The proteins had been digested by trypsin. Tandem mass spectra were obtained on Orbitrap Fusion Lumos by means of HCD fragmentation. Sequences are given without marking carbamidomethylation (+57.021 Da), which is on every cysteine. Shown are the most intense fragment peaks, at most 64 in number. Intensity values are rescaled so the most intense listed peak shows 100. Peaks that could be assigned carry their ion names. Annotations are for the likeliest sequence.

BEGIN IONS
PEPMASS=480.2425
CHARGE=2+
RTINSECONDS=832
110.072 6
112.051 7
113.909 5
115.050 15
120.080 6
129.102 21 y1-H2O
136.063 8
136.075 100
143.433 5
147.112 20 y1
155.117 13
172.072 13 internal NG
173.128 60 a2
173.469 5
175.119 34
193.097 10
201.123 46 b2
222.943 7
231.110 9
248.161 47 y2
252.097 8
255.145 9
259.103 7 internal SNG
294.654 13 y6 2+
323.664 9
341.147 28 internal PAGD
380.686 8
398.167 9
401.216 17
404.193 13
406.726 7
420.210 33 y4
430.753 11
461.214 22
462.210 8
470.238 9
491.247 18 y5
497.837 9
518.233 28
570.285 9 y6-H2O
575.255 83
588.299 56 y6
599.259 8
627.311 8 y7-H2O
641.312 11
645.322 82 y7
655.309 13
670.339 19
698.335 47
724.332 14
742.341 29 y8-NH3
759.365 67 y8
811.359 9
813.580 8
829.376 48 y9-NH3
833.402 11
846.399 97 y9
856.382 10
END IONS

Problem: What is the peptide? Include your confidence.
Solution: {"LSNGPAGDTK": "almost certain, 99%"}